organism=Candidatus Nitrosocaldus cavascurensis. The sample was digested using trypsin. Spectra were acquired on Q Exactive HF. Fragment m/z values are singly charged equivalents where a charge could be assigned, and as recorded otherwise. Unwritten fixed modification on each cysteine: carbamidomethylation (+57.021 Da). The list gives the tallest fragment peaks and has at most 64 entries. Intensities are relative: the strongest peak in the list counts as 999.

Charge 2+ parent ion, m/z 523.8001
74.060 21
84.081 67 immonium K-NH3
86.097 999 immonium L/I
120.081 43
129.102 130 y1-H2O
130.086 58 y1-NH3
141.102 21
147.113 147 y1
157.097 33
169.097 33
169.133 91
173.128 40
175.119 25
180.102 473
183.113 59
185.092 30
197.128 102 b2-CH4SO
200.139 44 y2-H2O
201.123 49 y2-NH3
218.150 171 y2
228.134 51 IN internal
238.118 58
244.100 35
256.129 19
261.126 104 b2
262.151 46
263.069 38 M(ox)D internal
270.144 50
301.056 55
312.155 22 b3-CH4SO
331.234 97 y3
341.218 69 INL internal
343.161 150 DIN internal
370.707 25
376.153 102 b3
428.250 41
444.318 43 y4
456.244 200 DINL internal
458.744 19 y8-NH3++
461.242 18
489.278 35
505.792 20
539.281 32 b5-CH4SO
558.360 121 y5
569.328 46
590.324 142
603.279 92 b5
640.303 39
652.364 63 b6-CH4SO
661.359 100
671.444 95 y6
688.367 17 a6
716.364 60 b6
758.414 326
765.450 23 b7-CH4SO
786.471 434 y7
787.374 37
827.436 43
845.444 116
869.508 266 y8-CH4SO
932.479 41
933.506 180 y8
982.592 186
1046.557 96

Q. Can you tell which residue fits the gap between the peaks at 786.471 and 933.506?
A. Spacing 147.035 -> methionine (M) with oxidation, residue mass 147.035.

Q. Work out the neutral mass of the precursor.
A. The calculation (m/z − 1.00728) × 2 returns 1045.586 Da.

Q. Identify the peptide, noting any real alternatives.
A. LM(ox)DINLIAK
ID confidence: firm